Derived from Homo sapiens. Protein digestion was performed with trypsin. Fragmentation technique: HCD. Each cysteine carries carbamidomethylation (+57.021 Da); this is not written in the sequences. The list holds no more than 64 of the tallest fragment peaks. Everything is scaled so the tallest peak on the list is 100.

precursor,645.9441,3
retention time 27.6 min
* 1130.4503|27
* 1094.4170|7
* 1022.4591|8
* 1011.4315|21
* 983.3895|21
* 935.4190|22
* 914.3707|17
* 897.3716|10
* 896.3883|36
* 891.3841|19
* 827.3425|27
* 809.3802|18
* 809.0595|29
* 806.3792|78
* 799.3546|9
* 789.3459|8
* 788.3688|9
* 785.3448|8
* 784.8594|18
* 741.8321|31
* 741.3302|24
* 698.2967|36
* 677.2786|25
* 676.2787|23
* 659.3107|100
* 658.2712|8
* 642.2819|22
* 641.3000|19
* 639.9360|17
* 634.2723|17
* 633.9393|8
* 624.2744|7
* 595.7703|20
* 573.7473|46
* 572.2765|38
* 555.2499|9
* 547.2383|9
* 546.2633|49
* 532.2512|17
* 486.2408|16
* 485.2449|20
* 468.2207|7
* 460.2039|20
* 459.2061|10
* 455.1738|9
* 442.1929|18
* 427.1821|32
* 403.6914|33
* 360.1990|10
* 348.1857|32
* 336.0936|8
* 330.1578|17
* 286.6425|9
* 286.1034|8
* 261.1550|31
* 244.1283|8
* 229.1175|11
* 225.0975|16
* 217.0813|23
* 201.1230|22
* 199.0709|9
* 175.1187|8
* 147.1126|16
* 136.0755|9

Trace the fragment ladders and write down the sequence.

The precursor has m/z 645.9441 and charge 3+, which gives a neutral mass of 1934.810 Da.

y ions read from the C-terminal end; the starting point is water plus a proton (19.018):
y1 147.1126: +128.0948 = K
y2 261.1550: +114.0424 = N
y3 348.1857: +87.0307 = S
y4 485.2449: +137.0592 = H
y5 572.2765: +87.0316 = S
y6 659.3107: +87.0342 = S
y7 806.3792: +147.0685 = F
y8 935.4190: +129.0398 = E
y9 1022.4591: +87.0401 = S
Difference between MH+ and the last y ion: 913.36 = a gap (residues unknown)

b ladder, read from the N-terminal end, beginning with a proton (1.007):
b ion 455.1738: +454.1665 = a gap (residues unknown)
b ion 698.2967: +243.1229 = a gap, perhaps D + K, or R + S
b ion 827.3425: +129.0458 = E
b ion 914.3707: +87.0282 = S
b ion 1130.4503: +216.0796 = a gap, perhaps D + T, or E + S

These singly charged ions give only part of the sequence: [454.1665 Da][243.1229 Da]ESSEFSSHSNK.

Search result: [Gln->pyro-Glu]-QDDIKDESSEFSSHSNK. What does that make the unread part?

454.1665 Da is [Gln->pyro-Glu]-QDDI, whose residues add up to 454.170.
243.1229 Da is KD, whose residues add up to 243.122.
Total: 1934.813 Da calculated, 1934.810 Da from the precursor.

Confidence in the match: 0.99
Fragment assignments: y(1) (147.11), y(2) (261.16), y(3) (348.19), y(4) (485.24), y(5) (572.28), y(5)²⁺ (286.64), y(6) (659.31), y(6)²⁺ (330.16), y(7) (806.38), y(7)²⁺ (403.69), y(8) (935.42), y(9) (1022.46), y(10)²⁺ (555.25), y(12)²⁺ (677.28), y(13)²⁺ (741.33), y(14)³⁺ (532.25), b(4) (455.17), b(6) (698.30), b(7) (827.34), b(8) (914.37), b(10) (1130.45), y(2)-NH3 (244.13), y(6)-H2O (641.30), y(6)-NH3 (642.28), y(7)-H2O (788.37), y(7)-NH3 (789.35), y(8)-H2O²⁺ (459.21), b(9)-H2O (983.39), a(2) (199.07), a(4) (427.18), prec-H2O³⁺ (639.94), internal DI-CO (201.12), internal ES (217.08), internal SH (225.10), internal DI (229.12), internal KDES (460.20), y(13)²⁺ 13C (741.83)